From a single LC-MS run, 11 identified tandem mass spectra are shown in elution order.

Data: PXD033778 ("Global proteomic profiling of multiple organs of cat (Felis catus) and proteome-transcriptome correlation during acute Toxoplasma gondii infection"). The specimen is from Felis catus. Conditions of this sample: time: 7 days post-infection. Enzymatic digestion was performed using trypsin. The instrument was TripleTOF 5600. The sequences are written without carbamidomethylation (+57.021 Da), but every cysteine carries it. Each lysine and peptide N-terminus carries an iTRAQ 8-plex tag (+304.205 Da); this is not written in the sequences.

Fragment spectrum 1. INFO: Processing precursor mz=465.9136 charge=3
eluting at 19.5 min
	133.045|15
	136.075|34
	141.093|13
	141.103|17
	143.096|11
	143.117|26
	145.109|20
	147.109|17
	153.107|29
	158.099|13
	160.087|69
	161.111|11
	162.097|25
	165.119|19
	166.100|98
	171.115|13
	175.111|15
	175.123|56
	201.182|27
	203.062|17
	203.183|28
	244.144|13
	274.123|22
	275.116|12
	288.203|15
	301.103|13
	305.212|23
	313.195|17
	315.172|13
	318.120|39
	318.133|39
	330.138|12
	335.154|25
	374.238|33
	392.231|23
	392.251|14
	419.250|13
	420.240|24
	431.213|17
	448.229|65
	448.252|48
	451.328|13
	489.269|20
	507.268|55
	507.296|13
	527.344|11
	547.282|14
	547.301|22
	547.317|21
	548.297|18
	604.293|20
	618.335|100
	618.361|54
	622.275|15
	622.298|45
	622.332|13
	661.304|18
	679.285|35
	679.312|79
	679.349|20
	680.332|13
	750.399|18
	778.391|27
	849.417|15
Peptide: SDDGVAVICR
Conf.: 0.99
Elemental formula: C50[13C]7H98N17[15N]O20S
Protein's organism: Felis catus
Fragment assignments: 335.154 [y2] | 448.229 [y3] | 547.301 [y4] | 618.335 [y5] | 392.251 [b1] | 507.268 [b2] | 622.298 [b3] | 679.312 [b4] | 778.391 [b5] | 849.417 [b6] | 318.120 [y2-NH3] | 431.213 [y3-NH3] | 489.269 [b2-H2O] | 604.293 [b3-H2O] | 661.304 [b4-H2O] | 305.212 [intact tag]

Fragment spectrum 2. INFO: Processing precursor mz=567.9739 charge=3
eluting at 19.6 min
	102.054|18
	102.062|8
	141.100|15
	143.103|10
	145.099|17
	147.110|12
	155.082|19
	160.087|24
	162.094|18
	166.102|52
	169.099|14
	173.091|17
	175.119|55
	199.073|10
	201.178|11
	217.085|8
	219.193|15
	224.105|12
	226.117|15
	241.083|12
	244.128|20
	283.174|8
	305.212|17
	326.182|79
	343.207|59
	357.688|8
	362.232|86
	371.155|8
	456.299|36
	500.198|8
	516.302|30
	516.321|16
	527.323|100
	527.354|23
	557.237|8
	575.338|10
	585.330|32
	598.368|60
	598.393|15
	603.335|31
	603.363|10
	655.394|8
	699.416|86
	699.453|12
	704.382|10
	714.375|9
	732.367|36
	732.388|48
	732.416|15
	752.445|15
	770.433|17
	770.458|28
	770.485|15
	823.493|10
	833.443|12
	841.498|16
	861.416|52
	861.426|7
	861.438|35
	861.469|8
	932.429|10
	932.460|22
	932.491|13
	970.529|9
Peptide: GPGSEEAATAALPAR
Conf.: 0.99
Elemental formula: C65[13C]7H120N21[15N]O25
Protein's organism: Felis catus
Fragment assignments: 175.119 [y1] | 343.207 [y3] | 456.299 [y4] | 527.323 [y5] | 598.368 [y6] | 699.416 [y7] | 770.458 [y8] | 841.498 [y9] | 970.529 [y10] | 362.232 [b1] | 516.302 [b3] | 603.335 [b4] | 732.388 [b5] | 861.426 [b6] | 932.460 [b7] | 326.182 [y3-NH3] | 752.445 [y8-H2O] | 823.493 [y9-H2O] | 585.330 [b4-H2O] | 714.375 [b5-H2O] | 145.099 [internal AT-CO] | 155.082 [internal PG] | 169.099 [internal PA] | 173.091 [internal AT] | 226.117 [internal AAT-H2O] | 244.128 [internal AAT] | 371.155 [internal PGSE] | 500.198 [internal PGSEE] | 102.054 [imm E] | 305.212 [intact tag]

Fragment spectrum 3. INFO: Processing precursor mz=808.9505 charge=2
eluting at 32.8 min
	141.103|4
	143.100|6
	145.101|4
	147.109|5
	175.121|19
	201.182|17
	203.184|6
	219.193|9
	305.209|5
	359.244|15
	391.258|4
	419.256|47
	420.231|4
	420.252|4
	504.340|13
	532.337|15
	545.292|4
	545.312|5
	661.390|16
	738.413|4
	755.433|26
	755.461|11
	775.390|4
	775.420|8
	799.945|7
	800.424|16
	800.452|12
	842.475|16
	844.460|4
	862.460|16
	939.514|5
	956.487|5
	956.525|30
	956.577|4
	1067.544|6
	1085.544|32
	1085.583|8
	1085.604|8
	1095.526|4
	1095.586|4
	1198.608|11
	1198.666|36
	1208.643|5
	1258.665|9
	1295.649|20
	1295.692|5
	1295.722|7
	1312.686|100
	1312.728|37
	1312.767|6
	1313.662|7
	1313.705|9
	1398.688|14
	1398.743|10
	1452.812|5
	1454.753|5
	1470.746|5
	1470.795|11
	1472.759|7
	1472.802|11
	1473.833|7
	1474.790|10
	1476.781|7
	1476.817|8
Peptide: NLENSPLGEALR
Conf.: 0.99
Elemental formula: C62[13C]7H117N20[15N]O23
Protein's organism: Felis catus
Fragment assignments: 175.121 [y1] | 359.244 [y3] | 545.312 [y5] | 755.433 [y7] | 842.475 [y8] | 956.525 [y9] | 1085.544 [y10] | 1198.666 [y11] | 419.256 [b1] | 532.337 [b2] | 661.390 [b3] | 775.420 [b4] | 862.460 [b5] | 1258.665 [b9] | 738.413 [y7-NH3] | 1067.544 [y10-H2O] | 844.460 [b5-H2O] | 1312.686 [b10-NH3] | 391.258 [a1] | 504.340 [a2] | 799.945 [p-H2O++] | 800.424 [p-NH3++] | 800.452 [p-H2O++ 13C]

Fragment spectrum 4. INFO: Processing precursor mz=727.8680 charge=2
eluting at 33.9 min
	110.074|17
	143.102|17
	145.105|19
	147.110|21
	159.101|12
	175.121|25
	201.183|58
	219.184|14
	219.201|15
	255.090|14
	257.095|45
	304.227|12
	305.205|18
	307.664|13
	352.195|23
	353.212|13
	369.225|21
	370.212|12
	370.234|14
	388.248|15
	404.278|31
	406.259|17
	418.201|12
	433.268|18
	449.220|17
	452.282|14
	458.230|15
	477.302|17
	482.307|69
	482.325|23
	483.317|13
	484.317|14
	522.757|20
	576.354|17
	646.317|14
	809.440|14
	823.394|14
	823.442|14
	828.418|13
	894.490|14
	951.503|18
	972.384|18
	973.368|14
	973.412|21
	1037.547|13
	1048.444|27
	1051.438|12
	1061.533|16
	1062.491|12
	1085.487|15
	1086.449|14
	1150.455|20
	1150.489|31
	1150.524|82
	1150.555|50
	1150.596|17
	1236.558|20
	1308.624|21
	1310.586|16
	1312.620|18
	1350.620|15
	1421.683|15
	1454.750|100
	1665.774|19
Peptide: FIEDLDENR
Conf.: 0.90
Elemental formula: C56[13C]7H99N16[15N]O22
Protein's organism: Felis catus
Fragment assignments: 175.121 [y1] | 418.201 [y3] | 646.317 [y5] | 452.282 [b1] | 809.440 [b4] | 1037.547 [b6] | 1454.750 [p]

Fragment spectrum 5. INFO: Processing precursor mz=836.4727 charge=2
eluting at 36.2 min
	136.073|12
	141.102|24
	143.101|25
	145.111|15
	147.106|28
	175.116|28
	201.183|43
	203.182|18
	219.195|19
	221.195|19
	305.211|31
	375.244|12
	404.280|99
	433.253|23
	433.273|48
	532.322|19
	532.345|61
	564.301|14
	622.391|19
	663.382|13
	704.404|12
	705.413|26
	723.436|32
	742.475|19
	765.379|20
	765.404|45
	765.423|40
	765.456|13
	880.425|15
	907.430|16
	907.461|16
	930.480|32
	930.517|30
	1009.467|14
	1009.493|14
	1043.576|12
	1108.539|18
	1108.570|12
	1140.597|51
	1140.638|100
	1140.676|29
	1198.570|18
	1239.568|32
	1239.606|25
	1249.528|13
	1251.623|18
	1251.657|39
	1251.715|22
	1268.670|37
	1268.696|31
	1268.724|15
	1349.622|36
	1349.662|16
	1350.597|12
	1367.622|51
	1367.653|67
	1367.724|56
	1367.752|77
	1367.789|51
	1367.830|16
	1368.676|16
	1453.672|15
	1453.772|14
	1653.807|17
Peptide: VQPIPELSELSR
Conf.: 0.90
Elemental formula: C67[13C]7H126N19[15N]O23
Protein's organism: Felis catus
Fragment assignments: 175.116 [y1] | 704.404 [y6] | 930.480 [y8] | 1043.576 [y9] | 1140.638 [y10] | 1268.696 [y11] | 404.280 [b1] | 532.345 [b2] | 742.475 [b4] | 1251.657 [y11-NH3] | 305.211 [intact tag]

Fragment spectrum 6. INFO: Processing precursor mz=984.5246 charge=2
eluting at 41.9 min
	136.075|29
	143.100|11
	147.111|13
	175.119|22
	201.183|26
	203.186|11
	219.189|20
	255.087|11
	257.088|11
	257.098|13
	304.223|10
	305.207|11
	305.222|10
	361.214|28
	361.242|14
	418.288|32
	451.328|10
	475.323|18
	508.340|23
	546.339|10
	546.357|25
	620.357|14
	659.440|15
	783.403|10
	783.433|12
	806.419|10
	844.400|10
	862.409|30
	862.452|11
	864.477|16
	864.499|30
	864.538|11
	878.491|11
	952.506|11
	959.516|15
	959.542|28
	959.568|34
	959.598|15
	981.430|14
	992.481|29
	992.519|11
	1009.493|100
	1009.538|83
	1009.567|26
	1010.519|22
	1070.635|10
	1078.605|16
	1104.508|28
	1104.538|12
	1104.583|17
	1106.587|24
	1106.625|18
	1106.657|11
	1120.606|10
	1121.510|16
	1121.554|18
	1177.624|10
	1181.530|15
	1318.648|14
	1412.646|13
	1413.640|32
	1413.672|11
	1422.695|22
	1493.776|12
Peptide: LGALQGDPEALNFYR
Conf.: 0.90
Elemental formula: C82[13C]7H138N23[15N]O26
Protein's organism: Felis catus
Fragment assignments: 175.119 [y1] | 783.403 [y6] | 1009.493 [y8] | 1422.695 [y12] | 475.323 [b2] | 546.357 [b3] | 659.440 [b4] | 959.542 [b7] | 992.481 [y8-NH3] | 136.075 [imm Y]

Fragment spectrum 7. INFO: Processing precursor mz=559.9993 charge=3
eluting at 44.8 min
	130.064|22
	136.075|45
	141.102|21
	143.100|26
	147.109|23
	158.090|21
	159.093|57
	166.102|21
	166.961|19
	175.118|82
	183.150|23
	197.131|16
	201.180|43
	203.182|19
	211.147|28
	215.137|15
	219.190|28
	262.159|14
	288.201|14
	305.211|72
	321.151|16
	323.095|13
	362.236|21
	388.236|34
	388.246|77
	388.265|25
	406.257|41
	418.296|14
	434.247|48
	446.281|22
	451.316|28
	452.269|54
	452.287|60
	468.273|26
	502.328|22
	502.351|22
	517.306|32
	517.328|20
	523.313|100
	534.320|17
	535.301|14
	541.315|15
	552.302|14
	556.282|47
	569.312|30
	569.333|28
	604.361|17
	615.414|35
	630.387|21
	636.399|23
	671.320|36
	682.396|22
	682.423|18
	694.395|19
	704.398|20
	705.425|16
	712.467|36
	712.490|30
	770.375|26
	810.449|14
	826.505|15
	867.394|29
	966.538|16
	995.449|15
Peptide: FAISENPLITLR
Conf.: 0.99
Elemental formula: C70[13C]7H128N19[15N]O21
Protein's organism: Felis catus
Fragment assignments: 175.118 [y1] | 288.201 [y2] | 502.328 [y4] | 615.414 [y5] | 712.467 [y6] | 826.505 [y7] | 452.287 [b1] | 523.313 [b2] | 636.399 [b3] | 158.090 [y1-NH3] | 569.333 [y10-H2O++] | 705.425 [b4-H2O] | 305.211 [intact tag]

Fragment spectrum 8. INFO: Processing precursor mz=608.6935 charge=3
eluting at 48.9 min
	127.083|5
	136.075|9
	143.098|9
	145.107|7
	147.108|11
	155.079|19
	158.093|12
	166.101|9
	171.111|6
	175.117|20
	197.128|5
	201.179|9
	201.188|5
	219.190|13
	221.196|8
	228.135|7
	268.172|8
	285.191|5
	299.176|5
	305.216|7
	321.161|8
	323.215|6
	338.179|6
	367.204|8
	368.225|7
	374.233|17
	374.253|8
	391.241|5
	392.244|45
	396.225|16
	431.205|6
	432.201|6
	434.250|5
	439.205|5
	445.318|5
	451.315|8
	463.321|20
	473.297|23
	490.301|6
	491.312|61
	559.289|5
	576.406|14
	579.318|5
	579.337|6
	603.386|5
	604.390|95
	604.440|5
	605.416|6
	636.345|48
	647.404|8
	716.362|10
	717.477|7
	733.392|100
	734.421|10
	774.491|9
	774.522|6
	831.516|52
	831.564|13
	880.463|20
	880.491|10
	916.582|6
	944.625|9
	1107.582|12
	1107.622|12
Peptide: SVIIGGLFPGIQYR
Conf.: 0.99
Elemental formula: C79[13C]7H138N21[15N]O21
Protein's organism: Felis catus
Fragment assignments: 175.117 [y1] | 338.179 [y2] | 579.318 [y4] | 636.345 [y5] | 733.392 [y6] | 367.204 [y6++] | 880.463 [y7] | 1107.582 [y10] | 392.244 [b1] | 491.312 [b2] | 604.390 [b3] | 717.477 [b4] | 774.491 [b5] | 831.516 [b6] | 158.093 [y1-NH3] | 321.161 [y2-NH3] | 716.362 [y6-NH3] | 473.297 [b2-H2O] | 463.321 [a2] | 576.406 [a3] | 155.079 [internal PG] | 171.111 [internal IG] | 136.075 [imm Y]

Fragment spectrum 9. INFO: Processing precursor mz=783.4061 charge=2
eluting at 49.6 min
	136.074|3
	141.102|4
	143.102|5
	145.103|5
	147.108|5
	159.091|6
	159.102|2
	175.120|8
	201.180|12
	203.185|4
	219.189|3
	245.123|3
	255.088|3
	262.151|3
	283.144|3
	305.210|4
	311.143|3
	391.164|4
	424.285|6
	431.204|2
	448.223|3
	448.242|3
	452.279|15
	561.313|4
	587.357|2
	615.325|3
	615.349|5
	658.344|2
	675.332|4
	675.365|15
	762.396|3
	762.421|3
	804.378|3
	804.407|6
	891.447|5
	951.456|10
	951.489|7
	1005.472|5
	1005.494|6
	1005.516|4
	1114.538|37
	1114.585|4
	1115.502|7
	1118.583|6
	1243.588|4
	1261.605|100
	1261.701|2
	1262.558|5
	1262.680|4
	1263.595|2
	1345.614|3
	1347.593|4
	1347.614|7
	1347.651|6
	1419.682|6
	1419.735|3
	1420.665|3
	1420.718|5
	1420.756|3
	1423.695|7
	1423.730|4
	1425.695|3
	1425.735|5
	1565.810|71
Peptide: FYFENLWSR
Conf.: 0.99
Elemental formula: C69[13C]7H104N17[15N]O18
Protein's organism: Felis catus
Fragment assignments: 175.120 [y1] | 262.151 [y2] | 448.223 [y3] | 561.313 [y4] | 675.365 [y5] | 804.407 [y6] | 951.456 [y7] | 1114.538 [y8] | 452.279 [b1] | 615.349 [b2] | 762.421 [b3] | 891.447 [b4] | 1005.494 [b5] | 1118.583 [b6] | 245.123 [y2-NH3] | 431.204 [y3-NH3] | 424.285 [a1] | 587.357 [a2] | 1565.810 [p] | 391.164 [internal FEN] | 136.074 [imm Y] | 159.091 [imm W]

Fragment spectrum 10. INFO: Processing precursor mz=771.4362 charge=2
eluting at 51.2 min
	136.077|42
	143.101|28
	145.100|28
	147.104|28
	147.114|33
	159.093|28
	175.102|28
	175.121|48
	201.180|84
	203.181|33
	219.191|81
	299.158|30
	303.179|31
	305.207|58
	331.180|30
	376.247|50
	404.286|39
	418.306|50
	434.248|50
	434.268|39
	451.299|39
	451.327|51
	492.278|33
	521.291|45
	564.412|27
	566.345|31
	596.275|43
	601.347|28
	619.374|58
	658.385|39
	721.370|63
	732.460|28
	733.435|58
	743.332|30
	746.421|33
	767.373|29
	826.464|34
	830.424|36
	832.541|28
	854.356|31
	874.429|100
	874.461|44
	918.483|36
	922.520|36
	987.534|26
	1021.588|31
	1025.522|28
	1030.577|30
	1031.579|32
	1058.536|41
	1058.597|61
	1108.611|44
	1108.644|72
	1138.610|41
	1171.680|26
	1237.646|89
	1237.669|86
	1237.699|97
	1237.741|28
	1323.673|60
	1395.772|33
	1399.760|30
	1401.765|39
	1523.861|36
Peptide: ESVLCLFTLR
Conf.: 0.90
Elemental formula: C62[13C]7H116N17[15N]O19S
Protein's organism: Felis catus
Fragment assignments: 175.121 [y1] | 922.520 [y7] | 1021.588 [y8] | 1108.611 [y9] | 434.248 [b1] | 521.291 [b2] | 733.435 [b4]

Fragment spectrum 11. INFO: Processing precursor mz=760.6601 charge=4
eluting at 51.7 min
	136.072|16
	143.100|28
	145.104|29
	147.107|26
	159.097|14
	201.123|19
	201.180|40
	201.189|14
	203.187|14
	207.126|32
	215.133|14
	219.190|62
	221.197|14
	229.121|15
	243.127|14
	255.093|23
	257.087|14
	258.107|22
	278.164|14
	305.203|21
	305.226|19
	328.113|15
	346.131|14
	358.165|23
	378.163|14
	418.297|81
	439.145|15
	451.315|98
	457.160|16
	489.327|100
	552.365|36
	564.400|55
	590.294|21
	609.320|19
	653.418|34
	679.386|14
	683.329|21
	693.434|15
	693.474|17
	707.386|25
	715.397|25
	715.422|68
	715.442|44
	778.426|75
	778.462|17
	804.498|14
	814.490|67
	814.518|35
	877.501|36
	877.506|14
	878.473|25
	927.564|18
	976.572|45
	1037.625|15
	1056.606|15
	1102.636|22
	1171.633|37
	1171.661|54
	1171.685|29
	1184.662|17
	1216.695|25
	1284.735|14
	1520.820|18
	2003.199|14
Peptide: LAPEVLEDLVQNTEFSEQELK
Conf.: 0.99
Elemental formula: C121[13C]14H219N31[15N]2O45
Protein's organism: Felis catus
Fragment assignments: 451.315 [y1] | 564.400 [y2] | 693.434 [y3] | 1184.662 [y7] | 878.473 [y12++] | 418.297 [b1] | 489.327 [b2] | 715.422 [b4] | 814.490 [b5] | 927.564 [b6] | 1056.606 [b7] | 1171.661 [b8] | 1284.735 [b9] | 378.163 [internal TEF]